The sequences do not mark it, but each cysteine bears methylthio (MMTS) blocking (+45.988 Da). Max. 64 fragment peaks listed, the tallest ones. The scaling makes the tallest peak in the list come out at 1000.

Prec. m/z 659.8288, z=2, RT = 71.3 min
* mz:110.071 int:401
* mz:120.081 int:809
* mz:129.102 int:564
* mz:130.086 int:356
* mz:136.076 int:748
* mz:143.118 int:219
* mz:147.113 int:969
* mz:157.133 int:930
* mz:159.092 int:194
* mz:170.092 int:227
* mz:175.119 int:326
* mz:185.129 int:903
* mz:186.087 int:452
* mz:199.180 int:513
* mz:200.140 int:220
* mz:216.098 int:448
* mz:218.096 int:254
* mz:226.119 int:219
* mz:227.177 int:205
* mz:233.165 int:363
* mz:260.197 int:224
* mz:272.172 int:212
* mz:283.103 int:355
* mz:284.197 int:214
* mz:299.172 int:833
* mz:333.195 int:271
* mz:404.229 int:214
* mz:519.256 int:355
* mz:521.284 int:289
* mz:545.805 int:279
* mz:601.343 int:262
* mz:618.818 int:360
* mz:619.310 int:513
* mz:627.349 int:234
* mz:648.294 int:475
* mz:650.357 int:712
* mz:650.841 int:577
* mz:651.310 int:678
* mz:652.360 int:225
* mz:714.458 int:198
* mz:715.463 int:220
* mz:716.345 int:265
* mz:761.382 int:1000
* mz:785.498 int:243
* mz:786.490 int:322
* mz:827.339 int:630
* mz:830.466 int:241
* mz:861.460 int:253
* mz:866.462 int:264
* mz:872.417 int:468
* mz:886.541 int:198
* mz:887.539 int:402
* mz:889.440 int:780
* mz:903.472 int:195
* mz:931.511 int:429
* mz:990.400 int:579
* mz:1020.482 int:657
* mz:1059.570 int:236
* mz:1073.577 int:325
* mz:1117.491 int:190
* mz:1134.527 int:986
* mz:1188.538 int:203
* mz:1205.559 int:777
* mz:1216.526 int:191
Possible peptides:
* IANMQLEDAWK [99%]
PTMs: none | Elemental formula: C58H91N15O18S | Monoisotopic mass: 1317.6387 Da | Share of listed intensity explained: 46% | Neutral mass: 1317.643 Da | Order taken from the database: none
Fragment ions:
- 147.113: y1
- 333.195: y2
- 404.229: y3
- 519.256: y4
- 648.294: y5
- 761.382: y6
- 889.440: y7
- 1020.482: y8
- 1134.527: y9
- 1205.559: y10
- 185.129: b2
- 299.172: b3
- 129.102: y1-18
- 130.086: y1-17
- 872.417: y7-17
- 1117.491: y9-17
- 1188.538: y10-17
- 157.133: a2
- 651.310: p-17(2+)
- 186.087: internal AN
- 159.092: W immonium

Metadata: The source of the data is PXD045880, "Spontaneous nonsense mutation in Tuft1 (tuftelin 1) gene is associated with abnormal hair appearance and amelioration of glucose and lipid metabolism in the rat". Origin (species): Rattus norvegicus. The sample: strain: BXH6 recombinant inbred; material: liver; genotype: Tuft1 nonsense mutant. Cleaved with trypsin. Fragmentation was carried out by HCD, with Orbitrap Exploris 480 as the instrument.